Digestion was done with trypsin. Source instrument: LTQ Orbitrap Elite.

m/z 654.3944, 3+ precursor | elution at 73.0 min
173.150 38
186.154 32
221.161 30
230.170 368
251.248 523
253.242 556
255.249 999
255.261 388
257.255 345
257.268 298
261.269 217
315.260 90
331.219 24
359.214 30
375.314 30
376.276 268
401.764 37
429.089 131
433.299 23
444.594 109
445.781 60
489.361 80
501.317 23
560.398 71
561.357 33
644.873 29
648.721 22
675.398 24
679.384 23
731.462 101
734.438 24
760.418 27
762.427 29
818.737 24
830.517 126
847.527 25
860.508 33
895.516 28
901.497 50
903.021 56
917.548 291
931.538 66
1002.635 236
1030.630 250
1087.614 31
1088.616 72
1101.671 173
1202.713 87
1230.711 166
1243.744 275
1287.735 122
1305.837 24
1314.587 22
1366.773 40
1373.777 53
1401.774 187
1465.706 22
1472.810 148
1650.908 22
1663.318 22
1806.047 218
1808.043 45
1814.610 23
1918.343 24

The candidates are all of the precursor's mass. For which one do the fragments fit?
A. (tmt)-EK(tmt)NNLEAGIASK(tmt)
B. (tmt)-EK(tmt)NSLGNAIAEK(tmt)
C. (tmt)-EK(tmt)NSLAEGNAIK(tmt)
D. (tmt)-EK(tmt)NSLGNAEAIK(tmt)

Answer: C
Match counts for b and y ions: 3 for A, 6 for B, 15 for C and 10 for D.

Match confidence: very high, 99%
Peak labels: 230.17 [whole tag] | 917.55 [b4] | 376.28 [y1] | 1030.63 [b5] | 1002.64 [a5] | 1401.77 [b9] | 1101.67 [b6] | 1230.71 [b7] | 1472.81 [b10] | 830.52 [b3] | 1287.74 [b8] | 731.46 [y5] | 1202.71 [a7] | 489.36 [y2] | 560.40 [y3] | 931.54 [y7] | 1373.78 [a9] | 860.51 [y6] | 359.21 [b1] | 331.22 [a1] | 648.72 [parent-NH3+++]